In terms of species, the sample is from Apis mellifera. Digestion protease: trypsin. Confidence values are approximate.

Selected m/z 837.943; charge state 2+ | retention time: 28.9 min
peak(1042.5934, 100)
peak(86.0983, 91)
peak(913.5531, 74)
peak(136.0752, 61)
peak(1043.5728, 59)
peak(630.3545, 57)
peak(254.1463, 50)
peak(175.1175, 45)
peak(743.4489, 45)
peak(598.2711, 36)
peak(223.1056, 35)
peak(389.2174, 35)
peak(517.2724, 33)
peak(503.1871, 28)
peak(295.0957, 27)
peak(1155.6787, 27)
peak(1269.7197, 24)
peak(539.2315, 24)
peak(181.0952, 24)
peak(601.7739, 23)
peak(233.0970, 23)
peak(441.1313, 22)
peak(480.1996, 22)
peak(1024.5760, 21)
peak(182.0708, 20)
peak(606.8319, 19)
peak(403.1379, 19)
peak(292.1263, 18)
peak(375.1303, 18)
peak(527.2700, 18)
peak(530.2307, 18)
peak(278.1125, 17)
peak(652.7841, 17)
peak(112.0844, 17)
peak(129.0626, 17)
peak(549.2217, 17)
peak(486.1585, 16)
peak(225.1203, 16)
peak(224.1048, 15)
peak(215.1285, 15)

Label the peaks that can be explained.
175.1175 y1 +R; 389.2174 y3 +VD; 517.2724 y4 +Q; 630.3545 y5 +L; 743.4489 y6 +L; 913.5531 y8 +GL; 1042.5934 y9 +E; 1155.6787 y10 +L; 1269.7197 y11 +N; 129.0626 b2 +GA; 292.1263 b3 +Y; 1024.5760 y9-H2O; 503.1871 b5-NH3; 278.1125 int. YN; 86.0983 immonium L/I; 112.0844 immonium R-NH3; 136.0752 immonium Y

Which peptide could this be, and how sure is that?
GAYNNLEGLLLQVDR
Certainty: 99%

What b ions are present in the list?
b2 and b3.